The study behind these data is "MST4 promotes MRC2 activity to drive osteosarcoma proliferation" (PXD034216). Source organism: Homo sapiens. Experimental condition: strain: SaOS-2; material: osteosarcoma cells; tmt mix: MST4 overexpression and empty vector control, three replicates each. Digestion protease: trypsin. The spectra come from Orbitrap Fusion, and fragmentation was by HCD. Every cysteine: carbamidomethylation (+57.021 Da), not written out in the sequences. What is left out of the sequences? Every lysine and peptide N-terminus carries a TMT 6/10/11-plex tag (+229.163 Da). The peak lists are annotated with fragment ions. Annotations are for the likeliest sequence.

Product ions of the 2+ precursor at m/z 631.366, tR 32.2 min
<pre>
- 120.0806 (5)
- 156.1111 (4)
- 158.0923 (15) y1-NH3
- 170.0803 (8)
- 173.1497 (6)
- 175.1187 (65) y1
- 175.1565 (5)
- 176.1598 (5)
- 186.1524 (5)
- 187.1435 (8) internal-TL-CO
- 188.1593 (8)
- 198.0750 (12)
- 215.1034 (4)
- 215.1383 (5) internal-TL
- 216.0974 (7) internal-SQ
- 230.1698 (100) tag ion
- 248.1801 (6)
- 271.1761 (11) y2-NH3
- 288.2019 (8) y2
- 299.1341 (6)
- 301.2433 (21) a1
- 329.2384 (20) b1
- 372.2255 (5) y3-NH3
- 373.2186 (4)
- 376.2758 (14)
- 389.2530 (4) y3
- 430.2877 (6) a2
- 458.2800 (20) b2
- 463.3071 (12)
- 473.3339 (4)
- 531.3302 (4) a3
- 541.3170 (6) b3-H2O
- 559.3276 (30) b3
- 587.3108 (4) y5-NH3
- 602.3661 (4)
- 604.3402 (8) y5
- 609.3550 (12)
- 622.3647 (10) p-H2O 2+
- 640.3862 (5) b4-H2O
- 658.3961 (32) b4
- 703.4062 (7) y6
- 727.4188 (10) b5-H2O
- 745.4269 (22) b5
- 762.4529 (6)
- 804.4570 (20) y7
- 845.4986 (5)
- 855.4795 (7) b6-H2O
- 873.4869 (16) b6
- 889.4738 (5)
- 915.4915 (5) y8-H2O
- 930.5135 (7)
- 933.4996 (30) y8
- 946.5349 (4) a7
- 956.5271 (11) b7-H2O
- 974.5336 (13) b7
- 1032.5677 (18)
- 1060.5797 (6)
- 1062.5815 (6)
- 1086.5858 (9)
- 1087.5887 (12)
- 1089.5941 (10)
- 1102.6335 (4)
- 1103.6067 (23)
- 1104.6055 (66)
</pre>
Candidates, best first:
#1 VETVSQTLR (confident, 99%)
Modified residues: only the fixed ones | Chemical formula: C51[13C]4H97N14[15N]O18 | Calculated monoisotopic mass: 1260.7241 Da | Share of listed intensity explained: 64% | Backbone bonds with an ion: 8 of 8 | From protein: Rho GTPase-activating protein 18 (ARHGAP18, Q8N392) | Protein's organism: Homo sapiens | Precursor neutral mass: 1260.717 Da